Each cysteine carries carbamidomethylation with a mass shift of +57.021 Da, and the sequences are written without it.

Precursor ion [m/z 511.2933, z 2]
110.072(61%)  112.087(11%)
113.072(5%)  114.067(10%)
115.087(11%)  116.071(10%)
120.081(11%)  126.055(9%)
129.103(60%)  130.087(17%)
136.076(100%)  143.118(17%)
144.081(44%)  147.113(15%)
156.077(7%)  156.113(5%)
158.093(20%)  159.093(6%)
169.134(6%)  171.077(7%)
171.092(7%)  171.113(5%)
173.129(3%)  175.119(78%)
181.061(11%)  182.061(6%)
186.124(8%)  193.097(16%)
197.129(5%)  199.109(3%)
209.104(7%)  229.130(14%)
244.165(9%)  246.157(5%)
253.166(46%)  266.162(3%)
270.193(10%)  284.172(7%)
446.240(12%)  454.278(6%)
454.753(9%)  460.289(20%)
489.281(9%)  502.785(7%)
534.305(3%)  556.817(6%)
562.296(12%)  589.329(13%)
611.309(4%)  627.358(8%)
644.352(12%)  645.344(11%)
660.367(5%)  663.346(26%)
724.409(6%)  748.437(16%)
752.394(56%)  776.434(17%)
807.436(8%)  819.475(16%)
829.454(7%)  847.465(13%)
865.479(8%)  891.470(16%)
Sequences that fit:
#1 LRYETIAR	near certain, 99%
Mass error: +0.4 ppm; Protein: Chaperone dnaK (NCU00692, Q7SHW2); Protein positions: 310-317; Taxon: Neurospora crassa; Neutral mass: 1020.572 Da
Ion assignments:
110.072(61%)(?)  112.087(11%)(imm R-NH3)
113.072(5%)(?)  114.067(10%)(?)
115.087(11%)(?)  116.071(10%)(?)
120.081(11%)(?)  126.055(9%)(?)
129.103(60%)(?)  130.087(17%)(?)
136.076(100%)(imm Y)  143.118(17%)(?)
144.081(44%)(?)  147.113(15%)(?)
156.077(7%)(?)  156.113(5%)(?)
158.093(20%)(y1-NH3)  159.093(6%)(?)
169.134(6%)(?)  171.077(7%)(?)
171.092(7%)(?)  171.113(5%)(?)
173.129(3%)(?)  175.119(78%)(y1)
181.061(11%)(?)  182.061(6%)(?)
186.124(8%)(?)  193.097(16%)(?)
197.129(5%)(?)  199.109(3%)(?)
209.104(7%)(?)  229.130(14%)(y2-NH3)
244.165(9%)(?)  246.157(5%)(y2)
253.166(46%)(b2-NH3)  266.162(3%)(?)
270.193(10%)(b2)  284.172(7%)(?)
446.240(12%)(y7-NH3(2+))  454.278(6%)(?)
454.753(9%)(y7(2+))  460.289(20%)(y4)
489.281(9%)(?)  502.785(7%)(precursor-NH3(2+))
534.305(3%)(a4)  556.817(6%)(?)
562.296(12%)(b4)  589.329(13%)(y5)
611.309(4%)(?)  627.358(8%)(?)
644.352(12%)(?)  645.344(11%)(b5-H2O)
660.367(5%)(?)  663.346(26%)(b5)
724.409(6%)(?)  748.437(16%)(a6)
752.394(56%)(y6)  776.434(17%)(b6)
807.436(8%)(?)  819.475(16%)(a7)
829.454(7%)(b7-H2O)  847.465(13%)(b7)
865.479(8%)(?)  891.470(16%)(y7-NH3)

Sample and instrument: Sample from Neurospora crassa. Sample conditions: strain: FGSC 2489; genotype: wild type; medium: Vogel's salts, pre-grown on 2% sucrose; treatment: D-galacturonic acid + L-rhamnose; dose: 1 mM each; time: 2 minute. For digestion, trypsin was used. Instrument of acquisition: Q Exactive.